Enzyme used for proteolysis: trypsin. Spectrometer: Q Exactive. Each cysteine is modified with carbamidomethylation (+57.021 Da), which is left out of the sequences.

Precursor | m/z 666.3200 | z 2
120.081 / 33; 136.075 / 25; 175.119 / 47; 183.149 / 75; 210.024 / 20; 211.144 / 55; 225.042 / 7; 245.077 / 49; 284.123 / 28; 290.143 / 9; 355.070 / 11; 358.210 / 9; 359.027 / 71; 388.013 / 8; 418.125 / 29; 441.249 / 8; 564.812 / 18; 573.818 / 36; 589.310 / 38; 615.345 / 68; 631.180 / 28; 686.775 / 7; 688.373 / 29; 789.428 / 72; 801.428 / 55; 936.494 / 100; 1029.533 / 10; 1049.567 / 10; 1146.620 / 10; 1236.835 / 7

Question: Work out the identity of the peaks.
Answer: [(175.119, "y1 +R"), (615.345, "y5"), (801.428, "y6 +W"), (1029.533, "y8 +DI"), (418.125, "b3 +[+42.0106]-MED")]

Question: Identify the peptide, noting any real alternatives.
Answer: [+42.0106]-MEDIWPTIER (secure, 99%)

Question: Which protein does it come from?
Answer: Cleavage and polyadenylation specificity factor subunit 5 (cfim-1, Q93716), residues 1 to 10.

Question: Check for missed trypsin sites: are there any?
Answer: Zero missed sites.

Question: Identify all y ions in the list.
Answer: y1, y5, y6 and y8.

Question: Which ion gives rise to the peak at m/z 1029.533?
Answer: It is y8 at m/z 1029.533: the last 8 residues (DIWPTIER), charge 1+.